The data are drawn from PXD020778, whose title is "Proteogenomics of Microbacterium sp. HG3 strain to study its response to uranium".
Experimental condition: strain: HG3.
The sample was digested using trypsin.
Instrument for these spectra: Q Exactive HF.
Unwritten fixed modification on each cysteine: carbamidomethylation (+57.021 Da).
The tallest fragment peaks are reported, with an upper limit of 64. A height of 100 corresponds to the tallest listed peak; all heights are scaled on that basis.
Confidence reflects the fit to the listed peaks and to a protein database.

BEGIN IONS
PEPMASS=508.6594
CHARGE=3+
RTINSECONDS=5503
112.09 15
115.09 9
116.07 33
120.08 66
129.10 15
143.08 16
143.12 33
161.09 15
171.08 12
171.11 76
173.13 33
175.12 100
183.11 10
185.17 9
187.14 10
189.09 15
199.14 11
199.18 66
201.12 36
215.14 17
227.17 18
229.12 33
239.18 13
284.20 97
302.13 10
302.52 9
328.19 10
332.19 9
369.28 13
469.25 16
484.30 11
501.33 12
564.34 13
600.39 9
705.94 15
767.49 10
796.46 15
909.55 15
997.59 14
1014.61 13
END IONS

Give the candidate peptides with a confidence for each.
IGLILTEALVGLRR
Posterior probability: 99%
Close rivals: nothing close

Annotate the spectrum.
112.09 = imm. R-NH3; 143.12 = a2+; 171.11 = b2+; 175.12 = y1+; 187.14 = internal LT-CO; 199.18 = internal LI-CO; 215.14 = internal LT; 227.17 = internal LI; 284.20 = b3+; 302.13 = internal TEA; 484.30 = y4-NH3+; 501.33 = y4+; 564.34 = y10++; 600.39 = y5+; 705.94 = y13++; 767.49 = y7-NH3+; 997.59 = y9-NH3+; 1014.61 = y9+
Probable co-eluting peptide: STVEVVLTILHAGGK/3 at m/z 508.63, with 189.09 = b2+; 332.19 = y4+; 469.25 = y5+; 796.46 = y8+; 909.55 = y9+